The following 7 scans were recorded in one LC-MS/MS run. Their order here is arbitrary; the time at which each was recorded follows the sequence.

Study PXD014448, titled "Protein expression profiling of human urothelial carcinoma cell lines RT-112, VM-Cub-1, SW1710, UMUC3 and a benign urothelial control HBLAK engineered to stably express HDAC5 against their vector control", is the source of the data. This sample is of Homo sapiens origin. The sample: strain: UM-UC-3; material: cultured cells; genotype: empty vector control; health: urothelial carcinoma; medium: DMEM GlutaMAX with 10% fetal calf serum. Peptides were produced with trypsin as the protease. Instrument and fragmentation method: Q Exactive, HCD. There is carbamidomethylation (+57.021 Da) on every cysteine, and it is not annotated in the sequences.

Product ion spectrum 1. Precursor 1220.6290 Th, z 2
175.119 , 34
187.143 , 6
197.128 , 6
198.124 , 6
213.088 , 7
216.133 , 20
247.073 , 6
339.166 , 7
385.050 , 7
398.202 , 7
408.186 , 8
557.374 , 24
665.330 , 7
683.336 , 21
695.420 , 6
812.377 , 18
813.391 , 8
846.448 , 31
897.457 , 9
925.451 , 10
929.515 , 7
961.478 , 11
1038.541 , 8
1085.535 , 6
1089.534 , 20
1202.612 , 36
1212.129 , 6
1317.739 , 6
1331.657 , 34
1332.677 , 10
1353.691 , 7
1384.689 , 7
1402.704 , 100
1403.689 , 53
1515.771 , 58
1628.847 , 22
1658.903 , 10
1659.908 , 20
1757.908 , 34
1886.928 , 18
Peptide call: [Gln->pyro-Glu]-QNLSKEELIAELQDCEGLIVR, 99%
Peak labels: y1 = 175.119, int. SK-H2O = 198.124, int. SK = 216.133, b3 = 339.166, b4-H2O = 408.186, y5 = 557.374, b6-H2O = 665.330, b6 = 683.336, b7 = 812.377, y7 = 846.448, b8 = 925.451, y8 = 961.478, b9 = 1038.541, y9 = 1089.534, y10 = 1202.612, y11 = 1331.657, y12-H2O = 1384.689, y12 = 1402.704, y13 = 1515.771, y14 = 1628.847, y15 = 1757.908, y16 = 1886.928
tR = 109.6 min

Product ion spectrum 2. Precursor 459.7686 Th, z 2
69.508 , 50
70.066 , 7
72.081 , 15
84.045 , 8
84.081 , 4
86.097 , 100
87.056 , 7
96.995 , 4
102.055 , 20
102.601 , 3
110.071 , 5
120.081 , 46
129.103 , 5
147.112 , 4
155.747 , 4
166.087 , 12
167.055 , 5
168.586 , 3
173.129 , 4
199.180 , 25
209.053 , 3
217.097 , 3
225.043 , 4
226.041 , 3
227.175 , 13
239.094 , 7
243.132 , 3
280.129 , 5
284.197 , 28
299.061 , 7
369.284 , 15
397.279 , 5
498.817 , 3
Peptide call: ILGLLENF, 99%
Peak labels: imm. E-H2O = 84.045, imm. L/I = 86.097, imm. N = 87.056, imm. E = 102.055, imm. F = 120.081, y1 = 166.087, a2 = 199.180, b2 = 227.175, int. LE = 243.132, y2 = 280.129, b3 = 284.197, a4 = 369.284, b4 = 397.279
tR = 116.2 min

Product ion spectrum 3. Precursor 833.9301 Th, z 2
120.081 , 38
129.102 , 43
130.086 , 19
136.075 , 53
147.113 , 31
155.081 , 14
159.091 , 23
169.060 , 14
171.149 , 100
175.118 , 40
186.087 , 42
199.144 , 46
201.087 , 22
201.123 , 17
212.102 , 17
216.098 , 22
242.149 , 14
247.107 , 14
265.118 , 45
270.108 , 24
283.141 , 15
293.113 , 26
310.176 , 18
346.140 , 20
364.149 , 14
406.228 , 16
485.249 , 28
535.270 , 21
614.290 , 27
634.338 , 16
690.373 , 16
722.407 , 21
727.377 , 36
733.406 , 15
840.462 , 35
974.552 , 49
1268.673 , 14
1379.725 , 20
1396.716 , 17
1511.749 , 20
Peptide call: EYAESIGAIVVETSAK, 99%
Peak labels: y1-H2O = 129.102, y1-NH3 = 130.086, imm. Y = 136.075, y1 = 147.113, y2-NH3 = 201.123, int. IGA = 242.149, a2 = 265.118, b2 = 293.113, b3-H2O = 346.140, b3 = 364.149, y4 = 406.228, y5 = 535.270, y6 = 634.338, y7 = 733.406, y10 = 974.552
Likely interfering peptide: VVTNYNSAHDQNSNLLIEYFR/3 at m/z 833.08, with y1 = 175.118, b2 = 199.144, y3 = 485.249, y4 = 614.290, y5 = 727.377, y6 = 840.462, y11 = 1396.716, y12 = 1511.749
tR = 76.1 min

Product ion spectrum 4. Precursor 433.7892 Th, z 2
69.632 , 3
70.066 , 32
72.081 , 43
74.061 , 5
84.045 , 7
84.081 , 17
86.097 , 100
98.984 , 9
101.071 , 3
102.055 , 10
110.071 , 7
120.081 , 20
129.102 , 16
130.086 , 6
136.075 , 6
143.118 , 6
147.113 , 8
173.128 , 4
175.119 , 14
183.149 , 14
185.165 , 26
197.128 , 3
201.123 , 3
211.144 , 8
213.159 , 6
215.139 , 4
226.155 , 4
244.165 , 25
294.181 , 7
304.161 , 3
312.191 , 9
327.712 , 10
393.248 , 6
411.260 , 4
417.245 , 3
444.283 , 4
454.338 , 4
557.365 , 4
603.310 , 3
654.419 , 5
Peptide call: VLPITVPK, 99%
Peak labels: imm. P = 70.066, imm. V = 72.081, imm. T = 74.061, imm. K-NH3 = 84.081, imm. L/I = 86.097, y1-H2O = 129.102, y1-NH3 = 130.086, y1 = 147.113, int. TV-CO = 173.128, int. LP-CO = 183.149, a2 = 185.165, int. VP = 197.128, int. TV = 201.123, int. LP = 211.144, b2 = 213.159, int. IT = 215.139, y2-H2O = 226.155, y2 = 244.165, int. PIT-H2O = 294.181, int. PIT = 312.191, y6^2+ = 327.712, int. PITV = 411.260, y4 = 444.283, y5 = 557.365, y6 = 654.419
tR = 42.2 min

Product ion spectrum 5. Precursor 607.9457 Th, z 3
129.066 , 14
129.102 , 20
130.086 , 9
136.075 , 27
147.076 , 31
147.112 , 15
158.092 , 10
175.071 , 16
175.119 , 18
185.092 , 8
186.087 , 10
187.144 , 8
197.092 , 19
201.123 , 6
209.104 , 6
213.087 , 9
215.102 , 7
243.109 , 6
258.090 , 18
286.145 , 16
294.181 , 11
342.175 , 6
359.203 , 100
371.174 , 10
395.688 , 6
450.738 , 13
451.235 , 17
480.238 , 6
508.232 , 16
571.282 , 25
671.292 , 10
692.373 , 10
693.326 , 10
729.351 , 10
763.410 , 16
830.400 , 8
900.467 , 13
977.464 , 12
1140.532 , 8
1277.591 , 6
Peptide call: SSPCIHYFTGTPDPSR, 99%
Peak labels: imm. Y = 136.075, a2 = 147.076, y1-NH3 = 158.092, b2 = 175.071, y1 = 175.119, int. SP = 185.092, int. PD = 213.087, int. PC = 258.090, y5^2+ = 286.145, y3-NH3 = 342.175, y3 = 359.203, int. PCI = 371.174, int. PCIH = 508.232, y5 = 571.282, int. PCIHY = 671.292, y7 = 729.351, y8 = 830.400, y9 = 977.464, y10 = 1140.532, y11 = 1277.591
tR = 32.5 min

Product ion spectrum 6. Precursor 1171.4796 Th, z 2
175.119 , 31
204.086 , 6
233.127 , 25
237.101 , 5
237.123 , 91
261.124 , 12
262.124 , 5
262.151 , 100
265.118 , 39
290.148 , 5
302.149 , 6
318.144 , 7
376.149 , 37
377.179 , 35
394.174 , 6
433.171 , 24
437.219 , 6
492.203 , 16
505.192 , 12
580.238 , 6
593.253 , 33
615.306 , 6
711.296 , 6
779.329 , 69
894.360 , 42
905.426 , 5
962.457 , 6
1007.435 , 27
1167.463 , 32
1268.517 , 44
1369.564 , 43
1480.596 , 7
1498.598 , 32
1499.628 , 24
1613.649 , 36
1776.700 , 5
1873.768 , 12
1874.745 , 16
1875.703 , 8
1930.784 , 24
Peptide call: TYFGPYDETTCIDWTDDSR, 99%
Peak labels: y1 = 175.119, int. PY-CO = 233.127, a2 = 237.123, int. PY = 261.124, y2 = 262.151, b2 = 265.118, int. FGP = 302.149, int. GPY = 318.144, int. PYD = 376.149, y3 = 377.179, b3-H2O = 394.174, int. GPYD = 433.171, y4 = 492.203, int. PYDE = 505.192, y5 = 593.253, y6 = 779.329, y7 = 894.360, y8 = 1007.435, y9 = 1167.463, y10 = 1268.517, y11 = 1369.564, y12-H2O = 1480.596, y12 = 1498.598, y13 = 1613.649, y14 = 1776.700, y15 = 1873.768, y16 = 1930.784
tR = 92.6 min

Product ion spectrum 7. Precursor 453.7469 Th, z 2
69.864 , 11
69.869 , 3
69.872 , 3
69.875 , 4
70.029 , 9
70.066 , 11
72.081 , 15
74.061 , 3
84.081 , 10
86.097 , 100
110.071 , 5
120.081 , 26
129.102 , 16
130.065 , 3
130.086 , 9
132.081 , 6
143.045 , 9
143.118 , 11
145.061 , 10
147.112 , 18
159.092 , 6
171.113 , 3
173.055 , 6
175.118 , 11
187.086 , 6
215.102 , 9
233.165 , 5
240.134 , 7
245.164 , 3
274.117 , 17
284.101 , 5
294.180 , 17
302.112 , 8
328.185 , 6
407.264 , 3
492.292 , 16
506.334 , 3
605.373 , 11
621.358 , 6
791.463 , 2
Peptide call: DWIGIFR, 99%
Peak labels: imm. L/I = 86.097, imm. F = 120.081, int. IG-CO = 143.118, imm. W = 159.092, int. IG = 171.113, y1 = 175.118, a2 = 274.117, b2-H2O = 284.101, b2 = 302.112, y4 = 492.292, y5 = 605.373, y6 = 791.463
tR = 91.8 min